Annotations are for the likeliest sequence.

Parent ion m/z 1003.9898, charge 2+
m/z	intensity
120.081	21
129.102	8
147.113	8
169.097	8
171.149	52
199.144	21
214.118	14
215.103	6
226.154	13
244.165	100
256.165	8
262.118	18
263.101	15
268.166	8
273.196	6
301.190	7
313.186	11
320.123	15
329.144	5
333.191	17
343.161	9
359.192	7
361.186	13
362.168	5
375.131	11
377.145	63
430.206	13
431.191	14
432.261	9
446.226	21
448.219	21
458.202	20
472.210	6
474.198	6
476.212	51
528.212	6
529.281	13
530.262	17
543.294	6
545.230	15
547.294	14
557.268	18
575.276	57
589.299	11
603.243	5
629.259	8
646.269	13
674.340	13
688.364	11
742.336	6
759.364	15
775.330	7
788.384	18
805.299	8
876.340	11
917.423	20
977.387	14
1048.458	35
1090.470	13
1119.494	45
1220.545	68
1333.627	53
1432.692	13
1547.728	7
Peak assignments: 147.113 = y1 +K, 244.165 = y2 +P, 359.192 = y3 +D, 446.226 = y4 +S, 788.384 = y7 +NVE, 917.423 = y8 +E, 1048.458 = y9 +M, 1119.494 = y10 +A, 1220.545 = y11 +T, 1547.728 = y14 +DVL, 199.144 = b2 +VV, 256.165 = b3 +G, 313.186 = b4 +G, 575.276 = b6 +FD, 674.340 = b7 +V, 1333.627 = b13, 1432.692 = b14 +V, 129.102 = y1-H2O, 226.154 = y2-H2O, 557.268 = b6-H2O, 171.149 = a2, 214.118 = internal NV, 215.103 = internal DV, 262.118 = internal GGF, 263.101 = internal FD, 320.123 = internal GFD, 343.161 = internal ENV, 361.186 = internal VGGF, 362.168 = internal FDV, 375.131 = internal MEN, 377.145 = internal GGFD, 474.198 = internal MENV, 120.081 = imm. F
Proposed peptide: VVGGFDVLTAMENVESDPK
ID confidence: 0.99
Elemental formula: C87H139N21O31S
Theoretical neutral mass: 2005.9667 Da
Mass error: -0.8 ppm
Matched intensity: 68%
Bonds covered: 17 of 18
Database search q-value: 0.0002
Observed mass: 2005.965 Da

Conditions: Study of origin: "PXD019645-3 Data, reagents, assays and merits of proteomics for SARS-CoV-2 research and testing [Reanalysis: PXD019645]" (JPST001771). Digested with trypsin. Spectra from Orbitrap Fusion Lumos.